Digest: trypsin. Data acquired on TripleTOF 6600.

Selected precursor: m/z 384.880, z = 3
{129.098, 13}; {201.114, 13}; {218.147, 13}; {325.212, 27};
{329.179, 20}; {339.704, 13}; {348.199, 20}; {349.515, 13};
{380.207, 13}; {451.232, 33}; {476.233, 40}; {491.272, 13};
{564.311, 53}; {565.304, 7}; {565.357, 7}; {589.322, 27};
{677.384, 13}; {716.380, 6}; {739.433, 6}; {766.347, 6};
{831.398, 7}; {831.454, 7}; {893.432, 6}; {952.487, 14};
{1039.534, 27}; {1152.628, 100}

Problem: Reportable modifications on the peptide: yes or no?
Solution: No, there is none to report.

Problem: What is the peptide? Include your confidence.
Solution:
1. LAHEILEEAK - firm

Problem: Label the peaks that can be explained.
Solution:
* 218.147 = y2
* 329.179 = y3-H2O
* 451.232 = b4
* 476.233 = y4
* 564.311 = b5
* 589.322 = y5
* 677.384 = b6
* 831.454 = y7
* 1039.534 = y9

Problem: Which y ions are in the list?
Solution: y2, y4, y5, y7 and y9.